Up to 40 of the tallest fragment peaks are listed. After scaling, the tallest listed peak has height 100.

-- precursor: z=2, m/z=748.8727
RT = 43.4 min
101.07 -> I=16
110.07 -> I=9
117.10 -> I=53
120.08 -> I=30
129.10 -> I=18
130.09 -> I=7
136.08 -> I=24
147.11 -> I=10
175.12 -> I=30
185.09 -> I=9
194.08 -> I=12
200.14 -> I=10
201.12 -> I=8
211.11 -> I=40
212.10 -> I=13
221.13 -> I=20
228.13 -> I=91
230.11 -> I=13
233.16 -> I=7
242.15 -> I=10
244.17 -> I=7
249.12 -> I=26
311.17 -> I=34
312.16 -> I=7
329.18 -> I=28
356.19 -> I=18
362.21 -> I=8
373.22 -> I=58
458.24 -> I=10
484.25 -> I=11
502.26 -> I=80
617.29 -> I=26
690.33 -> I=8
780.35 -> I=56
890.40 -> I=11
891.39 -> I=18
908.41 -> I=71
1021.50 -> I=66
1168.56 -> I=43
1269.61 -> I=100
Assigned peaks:
- 175.12: y1 +R
- 373.22: y3 +PT
- 502.26: y4 +E
- 617.29: y5 +D
- 780.35: y6 +Y
- 908.41: y7 +Q
- 1021.50: y8 +L
- 1168.56: y9 +F
- 1269.61: y10 +T
- 228.13: b2 +VQ
- 329.18: b3 +T
- 356.19: y3-NH3
- 484.25: y4-H2O
- 890.40: y7-H2O
- 891.39: y7-NH3
- 690.33: y11-H2O²⁺
- 211.11: b2-NH3
- 311.17: b3-H2O
- 312.16: b3-NH3
- 458.24: b4-H2O
- 200.14: a2
- 212.10: int(QT-H2O)
- 221.13: int(TF-CO)
- 230.11: int(QT)
- 242.15: int(LQ)
- 249.12: int(TF)
- 362.21: int(TFL)
- 101.07: Imm-Q
- 120.08: Imm-F
- 136.08: Imm-Y
Proposed peptides: {"VQTFLQYDEPTR": "99%"}
Mods: none | Elemental formula: C67H101N17O22 | Precursor error: +0.1 ppm | Matched intensity: 87% | Backbone bonds with an ion: 9 of 11 | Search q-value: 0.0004 | Neutral mass: 1495.731 Da

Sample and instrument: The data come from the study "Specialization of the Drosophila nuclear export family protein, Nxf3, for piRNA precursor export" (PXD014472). The sample under study is from Drosophila melanogaster. Experimental condition: strain: w1118; material: ovary; genotype: wild type (control); time: 3-5 days old; treatment: Nxf3 immunoprecipitation; extract: anti-Nxf3 immunoprecipitate, on-bead trypsin digest. Protein cleavage by trypsin. For these measurements the instrument was Q Exactive HF and fragmentation was done by HCD.